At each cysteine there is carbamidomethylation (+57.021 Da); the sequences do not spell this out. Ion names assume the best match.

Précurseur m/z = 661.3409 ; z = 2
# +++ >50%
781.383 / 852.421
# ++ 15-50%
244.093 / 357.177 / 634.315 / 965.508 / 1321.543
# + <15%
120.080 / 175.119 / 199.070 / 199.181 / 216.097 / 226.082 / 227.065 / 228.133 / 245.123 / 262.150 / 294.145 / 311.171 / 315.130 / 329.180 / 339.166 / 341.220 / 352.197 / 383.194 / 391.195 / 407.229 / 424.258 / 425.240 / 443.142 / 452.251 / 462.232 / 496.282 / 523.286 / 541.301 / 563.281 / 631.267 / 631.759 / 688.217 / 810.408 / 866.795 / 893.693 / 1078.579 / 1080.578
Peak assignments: 120.080 [immonium F] | 175.119 [y1] | 216.097 [a2] | 226.082 [b2-H2O] | 227.065 [b2-NH3] | 228.133 [int NL] | 244.093 [b2] | 245.123 [y2-NH3] | 262.150 [y2] | 329.180 [a3] | 339.166 [b3-H2O] | 341.220 [int NLL] | 357.177 [b3] | 391.195 [y3] | 452.251 [b4-H2O] | 462.232 [y4] | 523.286 [b5-H2O] | 541.301 [b5] | 563.281 [y5] | 634.315 [y6] | 781.383 [y7] | 852.421 [y8] | 965.508 [y9] | 1078.579 [y10]
Rank 1: ENLLAFATAESR (confident)
Calculated monoisotopic mass: 1320.6674 Da
Mass error: -0.1 ppm
Cleavages seen: 10 of 11
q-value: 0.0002
Observed mass: 1320.667 Da
Stretches of unproven order: E1-N2

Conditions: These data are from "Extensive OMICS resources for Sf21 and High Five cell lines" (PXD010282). Species in the dataset: Spodoptera frugiperda and Trichoplusia ni. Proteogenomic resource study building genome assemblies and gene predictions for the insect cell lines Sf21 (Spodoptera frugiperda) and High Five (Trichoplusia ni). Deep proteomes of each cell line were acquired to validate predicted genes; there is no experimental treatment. The sample: strain: High Five; material: cells; extract: tryptic peptides, high pH reversed-phase prefractionated; method: MaxQuant Andromeda peak list, HCD FTMS. Enzyme used for proteolysis: trypsin. Fragment m/z values are singly charged equivalents where a charge could be assigned, and as recorded otherwise.